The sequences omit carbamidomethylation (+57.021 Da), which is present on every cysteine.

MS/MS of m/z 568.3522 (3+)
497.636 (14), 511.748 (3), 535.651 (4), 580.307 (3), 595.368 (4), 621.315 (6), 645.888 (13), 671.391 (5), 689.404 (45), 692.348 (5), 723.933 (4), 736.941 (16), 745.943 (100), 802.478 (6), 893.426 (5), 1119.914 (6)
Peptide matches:
1. VILSTHLGRPKGVTPK	fairly high
Chemical formula: C77H135N23O20
Matched intensity: 84%
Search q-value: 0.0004
Precursor neutral mass: 1702.035 Da
Order not fixed by the main ion series: H6-K16
Annotation:
497.636  y14+++
595.368  y11++
645.888  y12++
671.391  b13-NH3++
689.404  y13++
736.941  y14-H2O++
745.943  y14++
802.478  y15++

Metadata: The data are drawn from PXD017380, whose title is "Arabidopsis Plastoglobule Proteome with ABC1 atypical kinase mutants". Source organism: Arabidopsis thaliana. Digestion was done with trypsin. The mass spectrometer was Q Exactive.